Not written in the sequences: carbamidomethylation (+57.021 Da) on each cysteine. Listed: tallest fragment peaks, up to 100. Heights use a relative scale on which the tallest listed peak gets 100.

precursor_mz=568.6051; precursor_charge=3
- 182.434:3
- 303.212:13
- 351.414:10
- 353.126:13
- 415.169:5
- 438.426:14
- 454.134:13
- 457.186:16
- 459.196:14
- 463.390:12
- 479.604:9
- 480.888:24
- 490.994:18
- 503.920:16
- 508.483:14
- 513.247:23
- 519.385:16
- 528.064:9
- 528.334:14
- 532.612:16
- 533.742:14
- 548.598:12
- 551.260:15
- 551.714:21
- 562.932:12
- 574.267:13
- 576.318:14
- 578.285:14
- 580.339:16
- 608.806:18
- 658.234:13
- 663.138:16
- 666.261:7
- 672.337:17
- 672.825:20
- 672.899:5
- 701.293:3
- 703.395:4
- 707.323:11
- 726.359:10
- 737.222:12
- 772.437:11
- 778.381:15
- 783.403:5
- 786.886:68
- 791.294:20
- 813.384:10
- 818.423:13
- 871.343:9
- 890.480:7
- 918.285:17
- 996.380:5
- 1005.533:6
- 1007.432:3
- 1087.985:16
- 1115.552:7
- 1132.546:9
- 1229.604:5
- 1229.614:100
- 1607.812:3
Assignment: MGATNPENADEGTIRK [90%]
Mods: none | Monoisotopic mass: 1702.7944 Da | Precursor mass error: -0.6 ppm | Protein: Nucleoside diphosphate kinase (ndk, B8GW43) | Protein's organism: Caulobacter vibrioides | Measured neutral mass: 1702.793 Da | Order not fixed by the main ion series: G2-T4, N8-A9, D10-I14, R15-K16
Annotation:
303.212  y2
457.186  b5-18
562.932  parent-17^3
672.337  y12^2
701.293  b7
778.381  y15-17^2
786.886  y15^2
818.423  y7
1115.552  y10-17
1132.546  y10
1229.614  y11

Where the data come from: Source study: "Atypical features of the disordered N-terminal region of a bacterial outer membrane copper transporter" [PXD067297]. This sample is of Caulobacter vibrioides NA1000 origin. Recorded for this sample: strain: NA1000; medium: PYE. Cleaved with trypsin. The mass spectrometer used for acquisition was timsTOF Pro.